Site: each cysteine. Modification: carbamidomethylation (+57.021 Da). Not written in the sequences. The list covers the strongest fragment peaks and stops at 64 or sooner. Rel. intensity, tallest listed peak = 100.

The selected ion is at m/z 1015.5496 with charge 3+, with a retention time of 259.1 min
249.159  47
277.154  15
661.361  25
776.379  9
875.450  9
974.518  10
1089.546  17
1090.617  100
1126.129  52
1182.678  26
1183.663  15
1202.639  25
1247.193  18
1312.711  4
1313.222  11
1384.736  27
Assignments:
1090.617 → y20++
1126.129 → y21++
249.159 → a2
1384.736 → y26++
1182.678 → y22++
1202.639 → y11
661.361 → y6
1247.193 → y23++
1089.546 → y10
277.154 → b2
1313.222 → y24++ M+1
974.518 → y9
776.379 → y7
875.450 → y8
1312.711 → y24++
Assignment: LYGSMELAPLINLADKIIDVVDTGNTLR
Conf.: 0.90
Modified residues: none
Molecular formula: C135H226N34O43S
Precursor mass error: +0.2 ppm
Protein: ATP phosphoribosyltransferase (hisG, Q88P87)
Protein positions: 136-163
Observed mass: 3043.627 Da
Order not shown by the fragments: L1-Y2, G3-S4, P9-I17, T23-R28

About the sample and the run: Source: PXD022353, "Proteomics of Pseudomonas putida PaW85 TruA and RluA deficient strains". Source organism: Pseudomonas putida KT2440. Conditions of this sample: strain: PaW85 (KT2440 isogenic); material: whole cells; genotype: truA deletion; medium: M9 glucose + casamino acids; time: mid-log phase. Digestion enzyme: trypsin. For these measurements the instrument was LTQ Orbitrap XL.